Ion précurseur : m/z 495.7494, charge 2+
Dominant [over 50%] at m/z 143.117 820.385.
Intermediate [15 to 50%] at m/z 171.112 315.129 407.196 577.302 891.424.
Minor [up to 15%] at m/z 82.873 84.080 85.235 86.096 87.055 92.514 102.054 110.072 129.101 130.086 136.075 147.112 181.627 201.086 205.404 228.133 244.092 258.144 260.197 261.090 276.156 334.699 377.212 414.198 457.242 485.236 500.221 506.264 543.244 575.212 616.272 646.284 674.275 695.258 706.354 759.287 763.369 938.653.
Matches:
1) VAGGEAVMEK (0.99)
Mods: none
Calculated mass: 989.4852 Da
Error: -0.9 ppm
Share of listed intensity explained: 84%
Observed mass: 989.484 Da
Peak assignments: 84.080 = immonium K-NH3, 102.054 = immonium E, 129.101 = y1-H2O, 130.086 = y1-NH3, 143.117 = a2, 147.112 = y1, 171.112 = b2, 201.086 = int EA, 228.133 = b3, 244.092 = int GGE, 258.144 = y2-H2O, 261.090 = int ME, 276.156 = y2, 315.129 = int AGGE, 407.196 = y3, 414.198 = b5, 457.242 = a6, 485.236 = b6, 506.264 = y4, 577.302 = y5, 763.369 = y7, 820.385 = y8, 891.424 = y9

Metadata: Organism(s): Arabidopsis thaliana. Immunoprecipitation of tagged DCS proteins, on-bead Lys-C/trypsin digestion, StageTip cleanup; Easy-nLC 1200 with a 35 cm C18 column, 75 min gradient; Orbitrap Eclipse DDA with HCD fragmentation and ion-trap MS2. Sample details: genotype: DCS1 overexpression (YFP tag); treatment: immunoprecipitation bait DCS1 (YFP tag). Protease used: trypsin. Dissociation method: HCD.